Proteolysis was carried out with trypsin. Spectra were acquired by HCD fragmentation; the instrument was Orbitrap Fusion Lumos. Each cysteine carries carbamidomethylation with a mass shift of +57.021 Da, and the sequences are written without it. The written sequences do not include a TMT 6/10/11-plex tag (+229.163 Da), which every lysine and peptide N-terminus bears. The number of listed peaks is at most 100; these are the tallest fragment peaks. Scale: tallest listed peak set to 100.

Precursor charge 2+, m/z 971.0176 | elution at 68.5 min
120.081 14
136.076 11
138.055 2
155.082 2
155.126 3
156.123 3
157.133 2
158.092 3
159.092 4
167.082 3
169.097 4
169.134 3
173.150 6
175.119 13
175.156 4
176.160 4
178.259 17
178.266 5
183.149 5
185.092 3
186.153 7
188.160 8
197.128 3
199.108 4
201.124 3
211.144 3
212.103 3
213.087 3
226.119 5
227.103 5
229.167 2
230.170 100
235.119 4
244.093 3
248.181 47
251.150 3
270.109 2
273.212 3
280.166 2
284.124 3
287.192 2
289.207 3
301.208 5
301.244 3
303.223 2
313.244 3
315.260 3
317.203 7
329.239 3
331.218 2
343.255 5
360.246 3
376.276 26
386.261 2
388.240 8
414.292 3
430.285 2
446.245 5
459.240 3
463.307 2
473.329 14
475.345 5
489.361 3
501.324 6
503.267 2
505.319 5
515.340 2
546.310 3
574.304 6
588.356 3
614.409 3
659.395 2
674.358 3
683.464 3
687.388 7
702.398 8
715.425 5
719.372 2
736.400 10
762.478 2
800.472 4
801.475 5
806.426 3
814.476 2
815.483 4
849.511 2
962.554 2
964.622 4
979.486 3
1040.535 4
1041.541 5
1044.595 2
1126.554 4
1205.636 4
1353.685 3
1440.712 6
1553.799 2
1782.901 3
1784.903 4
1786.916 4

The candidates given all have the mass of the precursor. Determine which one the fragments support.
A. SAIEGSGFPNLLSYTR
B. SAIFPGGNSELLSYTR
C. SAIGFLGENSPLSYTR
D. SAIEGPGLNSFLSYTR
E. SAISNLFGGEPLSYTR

The answer is E, SAISNLFGGEPLSYTR. Matches among the b and y ions: 7 for A, 6 for B, 8 for C, 7 for D and 15 for E.

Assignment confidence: almost certain
Fragment matches:
| m/z | ion |
|---|---|
| 230.170 | whole tag |
| 473.329 | a3 |
| 120.081 | immonium F |
| 175.119 | y1 |
| 136.076 | immonium Y |
| 736.400 | y6 |
| 388.240 | b2 |
| 702.398 | b5 |
| 317.203 | b1 |
| 1440.712 | y13 |
| 501.324 | b3 |
| 1205.636 | b10 |
| 815.483 | b6 |
| 1126.554 | y10 |
| 588.356 | b4 |
| 289.207 | a1 |
| 284.124 | internal-GEP |
| 244.093 | internal-GGE |
| 158.092 | y1-17 |
| 979.486 | y9 |
| 360.246 | a2 |
| 1353.685 | y12 |
| 1553.799 | y14 |
| 962.554 | b7 |
| 719.372 | y6-17 |